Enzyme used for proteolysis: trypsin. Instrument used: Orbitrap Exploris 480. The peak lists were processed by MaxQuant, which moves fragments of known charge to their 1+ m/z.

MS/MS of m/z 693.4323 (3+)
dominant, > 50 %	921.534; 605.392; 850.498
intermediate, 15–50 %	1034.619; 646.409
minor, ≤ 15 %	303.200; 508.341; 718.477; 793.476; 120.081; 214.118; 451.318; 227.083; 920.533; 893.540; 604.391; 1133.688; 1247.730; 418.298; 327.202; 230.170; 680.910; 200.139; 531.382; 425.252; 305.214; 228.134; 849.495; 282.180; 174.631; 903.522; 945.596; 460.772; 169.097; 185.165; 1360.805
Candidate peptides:
* (tmtpro)-LLDFGAIVNILPGK(tmtpro) (99%)
PTMs: a TMTpro tag on the N-terminus and a TMTpro tag on K14; Calculated mass: 2077.2796 Da; Matched intensity: 91%; Bonds covered: 13 of 13; Neutral mass: 2077.275 Da; Residues the ladder does not order: none
Fragment ions: y1 (451.318), y2 (508.341), y3 (605.392), y3 2+ (303.200), y4 (718.477), y6 (945.596), b1 (418.298), b2 (531.382), b3 (646.409), b4 (793.476), b5 (850.498), b6 (921.534), b7 (1034.619), b8 (1133.688), b9 (1247.730), b10 (1360.805), b6-H2O (903.522), a6 (893.540), int NI-CO (200.139), int VN (214.118), int NI (228.134), int IVN (327.202), F immonium (120.081), intact tag (305.214)